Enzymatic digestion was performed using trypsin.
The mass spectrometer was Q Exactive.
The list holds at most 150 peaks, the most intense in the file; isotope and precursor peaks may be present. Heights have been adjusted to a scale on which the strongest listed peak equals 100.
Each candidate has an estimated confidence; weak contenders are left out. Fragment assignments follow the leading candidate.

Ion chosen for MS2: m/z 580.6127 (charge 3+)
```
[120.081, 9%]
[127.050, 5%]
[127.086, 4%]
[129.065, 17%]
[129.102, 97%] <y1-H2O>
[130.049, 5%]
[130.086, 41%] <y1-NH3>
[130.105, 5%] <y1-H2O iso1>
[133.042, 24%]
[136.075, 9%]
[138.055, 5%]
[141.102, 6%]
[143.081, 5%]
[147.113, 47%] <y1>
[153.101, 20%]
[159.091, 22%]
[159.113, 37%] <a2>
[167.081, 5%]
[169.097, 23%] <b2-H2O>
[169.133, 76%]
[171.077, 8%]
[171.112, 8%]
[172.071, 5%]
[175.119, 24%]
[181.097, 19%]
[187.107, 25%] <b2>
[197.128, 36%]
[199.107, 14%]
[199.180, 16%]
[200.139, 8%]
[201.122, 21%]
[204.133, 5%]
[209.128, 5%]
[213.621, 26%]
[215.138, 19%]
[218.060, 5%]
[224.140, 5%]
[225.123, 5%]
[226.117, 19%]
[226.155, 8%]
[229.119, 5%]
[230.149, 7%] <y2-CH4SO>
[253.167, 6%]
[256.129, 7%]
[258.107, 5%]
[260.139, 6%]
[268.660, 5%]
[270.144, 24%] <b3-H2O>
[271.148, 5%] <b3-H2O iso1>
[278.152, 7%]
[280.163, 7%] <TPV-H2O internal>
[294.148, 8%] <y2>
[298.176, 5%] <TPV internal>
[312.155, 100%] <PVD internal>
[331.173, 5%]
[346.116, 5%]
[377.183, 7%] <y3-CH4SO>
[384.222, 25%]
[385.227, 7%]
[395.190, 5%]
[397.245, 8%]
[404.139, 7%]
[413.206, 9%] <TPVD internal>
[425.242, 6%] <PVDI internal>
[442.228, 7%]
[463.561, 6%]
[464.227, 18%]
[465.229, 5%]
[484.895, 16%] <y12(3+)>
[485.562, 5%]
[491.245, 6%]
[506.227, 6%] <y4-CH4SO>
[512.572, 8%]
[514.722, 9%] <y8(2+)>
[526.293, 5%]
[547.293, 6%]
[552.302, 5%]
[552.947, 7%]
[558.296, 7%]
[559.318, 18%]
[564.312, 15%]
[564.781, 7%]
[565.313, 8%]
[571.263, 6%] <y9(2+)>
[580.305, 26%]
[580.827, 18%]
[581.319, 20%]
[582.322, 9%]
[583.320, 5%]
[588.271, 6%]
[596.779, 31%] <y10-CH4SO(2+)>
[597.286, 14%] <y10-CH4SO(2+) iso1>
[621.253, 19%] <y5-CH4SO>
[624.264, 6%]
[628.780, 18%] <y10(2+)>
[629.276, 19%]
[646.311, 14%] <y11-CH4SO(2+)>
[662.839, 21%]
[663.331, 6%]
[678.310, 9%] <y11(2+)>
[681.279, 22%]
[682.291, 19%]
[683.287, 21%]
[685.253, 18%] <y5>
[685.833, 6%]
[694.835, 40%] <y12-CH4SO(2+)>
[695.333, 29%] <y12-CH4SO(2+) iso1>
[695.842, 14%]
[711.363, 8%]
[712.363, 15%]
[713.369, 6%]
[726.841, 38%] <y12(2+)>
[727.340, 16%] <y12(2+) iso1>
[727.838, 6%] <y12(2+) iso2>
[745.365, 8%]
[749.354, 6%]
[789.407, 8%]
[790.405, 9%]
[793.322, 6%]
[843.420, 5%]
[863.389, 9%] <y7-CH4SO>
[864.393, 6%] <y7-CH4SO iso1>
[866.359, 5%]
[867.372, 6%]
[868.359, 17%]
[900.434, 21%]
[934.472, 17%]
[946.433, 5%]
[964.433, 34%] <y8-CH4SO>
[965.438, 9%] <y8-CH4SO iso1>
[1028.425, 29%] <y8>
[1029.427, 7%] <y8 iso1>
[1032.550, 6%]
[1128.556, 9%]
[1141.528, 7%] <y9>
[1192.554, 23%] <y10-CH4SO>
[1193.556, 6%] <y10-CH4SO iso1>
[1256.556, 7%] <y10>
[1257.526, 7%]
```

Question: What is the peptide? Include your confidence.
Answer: VSTPVDITNKDEM(+15.99)M(+15.99)K (high, 99%)